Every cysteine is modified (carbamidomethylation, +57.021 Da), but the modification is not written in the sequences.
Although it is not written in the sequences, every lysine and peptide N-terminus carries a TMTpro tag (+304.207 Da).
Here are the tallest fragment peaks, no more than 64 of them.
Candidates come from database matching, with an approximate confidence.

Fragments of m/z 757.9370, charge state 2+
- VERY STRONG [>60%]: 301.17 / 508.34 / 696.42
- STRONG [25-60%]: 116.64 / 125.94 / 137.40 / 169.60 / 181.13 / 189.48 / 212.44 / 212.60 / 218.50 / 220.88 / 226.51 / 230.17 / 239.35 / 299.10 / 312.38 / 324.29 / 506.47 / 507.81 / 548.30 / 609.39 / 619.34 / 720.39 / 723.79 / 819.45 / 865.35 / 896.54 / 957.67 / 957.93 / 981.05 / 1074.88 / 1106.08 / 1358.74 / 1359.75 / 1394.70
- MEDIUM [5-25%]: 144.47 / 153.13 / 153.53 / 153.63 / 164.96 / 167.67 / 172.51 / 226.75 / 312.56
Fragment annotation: 508.34 y2, 609.39 y3, 696.42 y4, 896.54 y6, 548.30 b2, 619.34 b3, 720.39 b4, 819.45 b5
ID: NEATVSTGK
Est. probability: 0.99
Modified residues: only the fixed ones
Formula: C52[13C]14H113N13[15N]4O22
Calculated monoisotopic mass: 1513.8597 Da
Precursor error: -0.2 ppm
Matched intensity: 23%
Source protein: HBS1-like protein (HBS1L, Q9Y450)
Residues: 132-140
Species: Homo sapiens
Neutral mass: 1513.859 Da
Order not fixed by the main ion series: N1-E2, G8-K9

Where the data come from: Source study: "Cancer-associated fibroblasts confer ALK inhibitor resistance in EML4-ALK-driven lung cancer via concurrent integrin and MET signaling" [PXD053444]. Organism(s): Homo sapiens. The study asks how cancer-associated fibroblasts make EML4-ALK-driven non-small cell lung cancer cells resistant to ALK kinase inhibitors. Cell-type-specific labelling with amino acid precursors (CTAP) was combined with TMTpro 16-plex expression proteomics to compare cancer cells in monoculture and in coculture with fibroblasts, treated with vehicle (DMSO) or an ALK inhibitor, with 4 replicates each. All runs here are high-pH fractions of one multiplexed pool. Experimental condition: run type: fraction series; extract: whole proteome (no phospho-enrichment); tmt channels: vehicle (DMSO) or ALK inhibitor (AL1), monoculture or coculture with fibroblasts, 4 replicates each; fraction: 11. Proteins were digested with trypsin. Mass spectrometer: Q Exactive. Fragmentation method: HCD.